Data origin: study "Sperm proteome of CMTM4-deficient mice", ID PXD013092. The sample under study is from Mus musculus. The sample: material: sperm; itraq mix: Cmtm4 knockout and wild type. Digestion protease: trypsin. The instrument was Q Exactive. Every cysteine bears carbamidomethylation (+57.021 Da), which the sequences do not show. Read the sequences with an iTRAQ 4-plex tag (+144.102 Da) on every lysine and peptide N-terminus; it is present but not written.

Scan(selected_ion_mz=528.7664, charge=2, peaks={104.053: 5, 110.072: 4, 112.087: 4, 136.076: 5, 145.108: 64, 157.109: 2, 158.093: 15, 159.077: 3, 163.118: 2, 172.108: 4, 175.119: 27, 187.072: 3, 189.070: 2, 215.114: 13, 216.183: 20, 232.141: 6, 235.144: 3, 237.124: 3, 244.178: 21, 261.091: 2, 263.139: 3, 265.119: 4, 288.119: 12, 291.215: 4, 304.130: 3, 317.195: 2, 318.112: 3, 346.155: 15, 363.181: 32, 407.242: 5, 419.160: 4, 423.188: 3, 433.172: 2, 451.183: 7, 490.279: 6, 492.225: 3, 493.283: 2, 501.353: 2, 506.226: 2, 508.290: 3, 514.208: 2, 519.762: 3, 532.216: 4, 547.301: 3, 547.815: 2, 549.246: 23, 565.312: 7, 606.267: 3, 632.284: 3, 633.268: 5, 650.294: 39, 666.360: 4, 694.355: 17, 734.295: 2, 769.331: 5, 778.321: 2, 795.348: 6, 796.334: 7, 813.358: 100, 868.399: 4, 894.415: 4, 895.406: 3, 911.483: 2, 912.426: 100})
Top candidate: VYTGEMGR
Estimated probability: 0.99
Next best: none
Elemental formula: C42[13C]3H73N12[15N]O14S; Calculated monoisotopic mass: 1055.5192 Da; Explained intensity: 75%; Backbone bonds with an ion: 7 of 7; Protein match: NADPH--cytochrome P450 reductase (Por, P37040); Taxon: Mus musculus
Peak identities:
ion	m/z
imm. M	104.053
imm. R-NH3	112.087
imm. Y	136.076
whole tag	145.108
y1-H2O+	157.109
y1-NH3+	158.093
int TG	159.077
y1+	175.119
int GE	187.072
int MG	189.070
y2-NH3+	215.114
a1+	216.183
y2+	232.141
int YT-CO	237.124
b1+	244.178
int EM	261.091
int YT	265.119
int TGE	288.119
int GEM	318.112
y3-NH3+	346.155
y3+	363.181
b2+	407.242
int TGEM	419.160
int YTGE	451.183
b3-H2O+	490.279
y4+	492.225
b3+	508.290
prec-H2O++	519.762
y5-NH3+	532.216
b4-H2O+	547.301
y5+	549.246
b4+	565.312
y6-H2O+	632.284
y6-NH3+	633.268
y6+	650.294
a5+	666.360
b5+	694.355
y7-H2O+	795.348
y7-NH3+	796.334
y7+	813.358